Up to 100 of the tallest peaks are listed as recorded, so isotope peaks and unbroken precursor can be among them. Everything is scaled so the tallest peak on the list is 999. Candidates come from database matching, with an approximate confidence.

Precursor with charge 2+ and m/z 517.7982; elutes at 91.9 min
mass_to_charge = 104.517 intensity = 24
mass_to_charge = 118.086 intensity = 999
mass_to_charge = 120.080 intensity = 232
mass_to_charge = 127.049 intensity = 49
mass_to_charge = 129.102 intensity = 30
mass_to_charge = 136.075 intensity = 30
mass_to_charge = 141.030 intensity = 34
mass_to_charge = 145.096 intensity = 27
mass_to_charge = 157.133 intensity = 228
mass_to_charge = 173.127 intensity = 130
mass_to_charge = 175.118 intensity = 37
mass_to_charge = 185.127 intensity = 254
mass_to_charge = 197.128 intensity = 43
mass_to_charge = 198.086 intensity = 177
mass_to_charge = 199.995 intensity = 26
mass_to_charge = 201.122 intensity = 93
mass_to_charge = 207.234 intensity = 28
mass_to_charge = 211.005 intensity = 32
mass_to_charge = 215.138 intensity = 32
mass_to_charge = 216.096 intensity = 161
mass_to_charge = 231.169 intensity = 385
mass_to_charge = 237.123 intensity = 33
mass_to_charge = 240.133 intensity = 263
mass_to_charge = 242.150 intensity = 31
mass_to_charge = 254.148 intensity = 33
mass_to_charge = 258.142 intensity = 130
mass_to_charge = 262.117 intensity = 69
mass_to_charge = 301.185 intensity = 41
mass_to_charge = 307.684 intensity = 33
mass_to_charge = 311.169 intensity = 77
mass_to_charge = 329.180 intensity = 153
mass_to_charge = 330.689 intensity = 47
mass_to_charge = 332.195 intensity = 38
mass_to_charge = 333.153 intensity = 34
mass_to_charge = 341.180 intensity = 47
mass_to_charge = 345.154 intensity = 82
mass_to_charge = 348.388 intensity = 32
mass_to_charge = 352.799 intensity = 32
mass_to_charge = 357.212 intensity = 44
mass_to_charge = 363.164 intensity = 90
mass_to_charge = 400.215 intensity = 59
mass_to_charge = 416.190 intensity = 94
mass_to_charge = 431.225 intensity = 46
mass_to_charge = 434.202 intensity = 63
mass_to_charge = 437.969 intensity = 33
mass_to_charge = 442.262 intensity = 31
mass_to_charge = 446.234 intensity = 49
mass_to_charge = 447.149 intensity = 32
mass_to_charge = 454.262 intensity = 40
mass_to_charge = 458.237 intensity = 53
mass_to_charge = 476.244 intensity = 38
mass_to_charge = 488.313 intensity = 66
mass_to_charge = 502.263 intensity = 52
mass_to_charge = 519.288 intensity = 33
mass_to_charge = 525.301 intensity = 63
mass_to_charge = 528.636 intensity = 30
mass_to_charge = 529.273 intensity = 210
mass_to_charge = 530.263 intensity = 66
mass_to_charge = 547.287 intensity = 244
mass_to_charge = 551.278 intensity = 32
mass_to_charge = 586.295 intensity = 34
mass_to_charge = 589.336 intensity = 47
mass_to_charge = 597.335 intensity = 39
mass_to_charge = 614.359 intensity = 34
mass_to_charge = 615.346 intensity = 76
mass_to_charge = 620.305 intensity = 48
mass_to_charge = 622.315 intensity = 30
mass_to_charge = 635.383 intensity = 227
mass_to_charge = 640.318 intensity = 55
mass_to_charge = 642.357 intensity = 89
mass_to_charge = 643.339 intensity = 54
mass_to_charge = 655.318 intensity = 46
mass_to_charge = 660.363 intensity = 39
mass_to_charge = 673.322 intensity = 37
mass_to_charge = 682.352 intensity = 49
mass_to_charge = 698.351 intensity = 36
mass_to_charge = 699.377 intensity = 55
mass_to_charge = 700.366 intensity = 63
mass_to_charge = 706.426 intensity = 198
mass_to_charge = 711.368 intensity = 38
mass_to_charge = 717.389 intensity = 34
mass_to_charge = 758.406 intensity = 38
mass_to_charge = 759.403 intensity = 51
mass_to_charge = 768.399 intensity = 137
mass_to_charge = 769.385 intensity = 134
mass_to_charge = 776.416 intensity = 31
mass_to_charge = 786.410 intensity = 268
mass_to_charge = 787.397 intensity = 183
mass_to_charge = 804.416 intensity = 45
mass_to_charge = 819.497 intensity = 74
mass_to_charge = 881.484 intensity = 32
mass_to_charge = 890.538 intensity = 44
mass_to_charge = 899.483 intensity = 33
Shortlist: {"LAFNTIGSLV": "almost certain, 99%"}
PTMs: none | Formula: C48H79N11O14 | Mass error: +1.0 ppm | Backbone bonds with an ion: 8 of 9 | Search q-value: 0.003 | Source protein: Geranylgeranyl diphosphate reductase, chloroplastic (Mp_4g20130, A0AAF6BBV5) | Protein positions: 504-513 | Taxon: Marchantia polymorpha | Neutral mass: 1033.582 Da | Specificity: one end was not made by the enzyme | Order not fixed by the main ion series: L1-A2
Peak annotations:
118.086 y1
120.080 immonium F
157.133 a2
173.127 internal-SL-CO
185.127 b2
197.128 internal-TI-H2O
198.086 internal-NT-H2O
201.122 internal-SL
215.138 internal-TI
216.096 internal-NT
231.169 y2
240.133 internal-IGS-H2O
258.142 internal-IGS
262.117 internal-FN
311.169 internal-NTI-H2O
329.180 internal-NTI
332.195 b3
333.153 internal-AFN
345.154 internal-FNT-H2O
357.212 y4-H2O
363.164 internal-FNT
434.202 internal-AFNT
446.234 b4
476.244 internal-FNTI
488.313 y5
519.288 a5
529.273 b5-H2O
530.263 b5-NH3
547.287 b5
642.357 b6-H2O
643.339 b6-NH3
660.363 b6
699.377 b7-H2O
700.366 b7-NH3
717.389 b7
786.410 b8-H2O
787.397 b8-NH3
804.416 b8
899.483 b9-H2O

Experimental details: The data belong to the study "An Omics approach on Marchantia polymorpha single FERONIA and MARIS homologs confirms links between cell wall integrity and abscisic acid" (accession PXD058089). Organism: Marchantia polymorpha. Sample conditions: run type: fraction series; material: thallus with rhizoids; pooled conditions: Tak-1, Tak-2, Mpfer-1, Mpmri-1; extract: strong cation exchange fractionation; fraction: SCX fraction 5. The peptides result from digestion with trypsin. Note that the data were acquired on Q Exactive Plus with HCD fragmentation.